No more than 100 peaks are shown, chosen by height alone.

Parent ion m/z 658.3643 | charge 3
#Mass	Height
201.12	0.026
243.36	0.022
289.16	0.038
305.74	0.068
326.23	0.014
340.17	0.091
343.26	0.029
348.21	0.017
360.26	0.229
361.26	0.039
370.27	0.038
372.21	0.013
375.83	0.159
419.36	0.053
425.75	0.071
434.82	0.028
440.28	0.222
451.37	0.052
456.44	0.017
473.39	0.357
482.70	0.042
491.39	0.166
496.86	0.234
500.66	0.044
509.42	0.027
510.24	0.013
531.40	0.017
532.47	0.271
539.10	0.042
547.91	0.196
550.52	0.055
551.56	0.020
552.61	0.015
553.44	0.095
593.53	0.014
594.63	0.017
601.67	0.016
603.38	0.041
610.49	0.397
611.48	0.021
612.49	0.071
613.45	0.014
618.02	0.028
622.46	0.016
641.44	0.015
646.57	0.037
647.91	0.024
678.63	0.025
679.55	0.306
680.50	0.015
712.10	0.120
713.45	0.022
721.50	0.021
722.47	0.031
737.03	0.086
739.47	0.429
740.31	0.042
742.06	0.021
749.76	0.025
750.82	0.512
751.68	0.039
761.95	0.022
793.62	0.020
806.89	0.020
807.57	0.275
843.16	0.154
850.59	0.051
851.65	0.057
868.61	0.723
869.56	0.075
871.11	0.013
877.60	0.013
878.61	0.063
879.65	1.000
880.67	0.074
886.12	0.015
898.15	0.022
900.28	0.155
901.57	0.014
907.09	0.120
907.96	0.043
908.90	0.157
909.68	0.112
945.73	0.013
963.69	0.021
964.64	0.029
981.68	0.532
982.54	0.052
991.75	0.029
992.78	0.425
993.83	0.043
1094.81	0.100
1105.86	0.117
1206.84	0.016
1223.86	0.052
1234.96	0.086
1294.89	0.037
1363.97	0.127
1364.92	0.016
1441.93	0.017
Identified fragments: 360.26: y3+ +ANR, 473.39: y4+ +L, 610.49: y5+ +H, 739.47: y6+ +E, 868.61: y7+ +E, 434.82: y7++, 981.68: y8+ +I, 491.39: y8++, 1094.81: y9+ +I, 547.91: y9++, 1223.86: y10+ +E, 612.49: y10++, 1294.89: y11+ +A, 647.91: y11++, 1441.93: y12+ +F, 419.36: b1+ +(tmtpro)-N, 532.47: b2+ +L, 679.55: b3+ +F, 375.83: b4++ +A, 879.65: b5+ +E, 992.78: b6+ +I, 496.86: b6++, 1105.86: b7+ +I, 553.44: b7++, 1234.96: b8+ +E, 618.02: b8++, 1363.97: b9+ +E, 750.82: b10++ +H, 807.57: b11++ +L, 843.16: b12++ +A, 900.28: b13++ +N, 722.47: y6-NH3+, 850.59: y7-H2O+, 963.69: y8-H2O+, 742.06: b10-H2O++, 361.26: y3+ 13C, 611.48: y5+ 13C, 680.50: b3+ 13C, 740.31: y6+ 13C, 869.56: y7+ 13C, 880.67: b5+ 13C, 982.54: y8+ 13C, 993.83: b6+ 13C, 1364.92: b9+ 13C
Match: (tmtpro)-NLFAEIIEEHLANR
Probability: 99%
Formula: C82[13C]7H142N22[15N]2O26
Calculated mass: 1972.0703 Da
Mass error: +0.4 ppm
Source protein: Histone PARylation factor 1 (HPF1, Q9NWY4)
Protein positions: 323-336
Measured neutral mass: 1972.071 Da

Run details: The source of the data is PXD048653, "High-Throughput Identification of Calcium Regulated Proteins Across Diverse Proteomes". The sample was taken from Homo sapiens. Sample details: strain: HEK293T; material: cell lysate, soluble fraction after heating; treatment: thermal gradient 42-62 °C (PISA). Proteins were proteolysed with trypsin. Precursors were fragmented using CID; instrument: Orbitrap Eclipse. Low-resolution MS/MS; allow 0.5 m/z on fragment masses.